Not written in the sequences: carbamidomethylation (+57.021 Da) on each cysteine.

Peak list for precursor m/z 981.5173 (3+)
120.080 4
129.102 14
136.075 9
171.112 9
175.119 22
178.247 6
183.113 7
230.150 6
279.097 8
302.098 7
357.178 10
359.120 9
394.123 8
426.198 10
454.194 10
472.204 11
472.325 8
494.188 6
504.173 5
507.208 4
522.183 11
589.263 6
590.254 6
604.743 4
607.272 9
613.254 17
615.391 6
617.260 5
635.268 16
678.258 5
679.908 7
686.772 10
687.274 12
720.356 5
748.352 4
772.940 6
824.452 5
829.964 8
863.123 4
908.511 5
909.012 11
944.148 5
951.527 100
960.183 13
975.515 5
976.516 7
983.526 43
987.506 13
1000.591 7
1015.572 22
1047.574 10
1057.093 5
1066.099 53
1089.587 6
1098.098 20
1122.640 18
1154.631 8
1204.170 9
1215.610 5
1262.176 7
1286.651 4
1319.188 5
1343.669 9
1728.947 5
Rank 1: IGADDYITKPFSM[Oxidation]EELVFRIEAILR [90%]
Chemical formula: C134H212N32O40S; Calculated monoisotopic mass: 2941.5259 Da; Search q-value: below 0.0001; Order not shown by the fragments: I1-G2, A3-D4, P10-E14, L16-E21, A22-L24
Fragment matches: 120.080 -> imm(F); 136.075 -> imm(Y); 171.112 -> b2; 175.119 -> y1; 302.098 -> internal-ADD; 357.178 -> b4; 359.120 -> internal-GADD; 394.123 -> internal-DDY; 454.194 -> b5-H2O; 472.204 -> b5; 472.325 -> y4; 507.208 -> internal-DDYI; 607.272 -> a6; 615.391 -> y10 2+; 617.260 -> b6-H2O; 635.268 -> b6; 679.908 -> y11 2+; 720.356 -> a7; 748.352 -> b7; 951.527 -> y16-CH4SO 2+; 960.183 -> precursor-CH4SO 3+; 975.515 -> precursor-H2O 3+; 983.526 -> y16 2+; 1000.591 -> y8-NH3; 1015.572 -> y17-CH4SO 2+; 1047.574 -> y17 2+; 1066.099 -> y18-CH4SO 2+; 1089.587 -> y18-NH3 2+; 1098.098 -> y18 2+; 1122.640 -> y19-CH4SO 2+; 1154.631 -> y19 2+

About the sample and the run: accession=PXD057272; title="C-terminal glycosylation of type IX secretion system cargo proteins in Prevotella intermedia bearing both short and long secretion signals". Species sampled: Prevotella intermedia ATCC 25611 = DSM 20706. Sample details: strain: ATCC 25611; medium: brain-heart infusion and tryptic soy broth with hemin, vitamin K and cysteine; time: 24 h growth. Peptides were produced with trypsin as the protease. MS used: Orbitrap Fusion Lumos.